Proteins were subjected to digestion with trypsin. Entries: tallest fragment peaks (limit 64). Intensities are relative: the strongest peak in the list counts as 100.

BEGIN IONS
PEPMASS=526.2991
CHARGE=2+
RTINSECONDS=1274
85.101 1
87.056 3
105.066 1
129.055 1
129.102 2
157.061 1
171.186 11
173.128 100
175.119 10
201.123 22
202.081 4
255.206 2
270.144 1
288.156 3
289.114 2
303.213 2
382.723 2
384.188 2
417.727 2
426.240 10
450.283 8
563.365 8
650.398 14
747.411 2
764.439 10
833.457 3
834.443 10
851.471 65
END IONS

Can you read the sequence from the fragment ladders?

Precursor neutral mass is 1050.584 Da (m/z 526.2991, charge state 2+).

The y series is read from the C-terminus and starts from water plus a proton (19.018):
y1 175.119: +156.101 = R
y2 303.213: +128.094 = K
y3 450.283: +147.070 = F
y4 563.365: +113.082 = L/I
y5 650.398: +87.033 = S
y6 764.439: +114.041 = N
y7 851.471: +87.032 = S
From the last y ion up to MH+: 200.12 = possibly L/I + S, or T + V (order not shown)

The b series goes from the N-terminus, and its starting value is a proton (1.007):
b2 201.123: +200.116 = possibly L/I + S, or T + V (order not shown)
b3 288.156: +87.033 = S

That gives [200.116 Da]SNSLFKR; these steps do not settle the rest. L stands for leucine or isoleucine, which have the same mass.

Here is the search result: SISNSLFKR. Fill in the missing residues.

SI weighs 200.116, for the gap of 200.116.
The whole peptide comes to 1050.582 Da, against 1050.584 measured.

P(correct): 99%
Fragment ions: 87.056 (imm. N); 173.128 (a2); 175.119 (y1); 201.123 (b2); 202.081 (int SN); 270.144 (b3-H2O); 288.156 (b3); 289.114 (int SNS); 303.213 (y2); 382.723 (y6++); 384.188 (b4-H2O); 417.727 (y7-NH3++); 426.240 (y7++); 450.283 (y3); 563.365 (y4); 650.398 (y5); 747.411 (y6-NH3); 764.439 (y6); 833.457 (y7-H2O); 834.443 (y7-NH3); 851.471 (y7)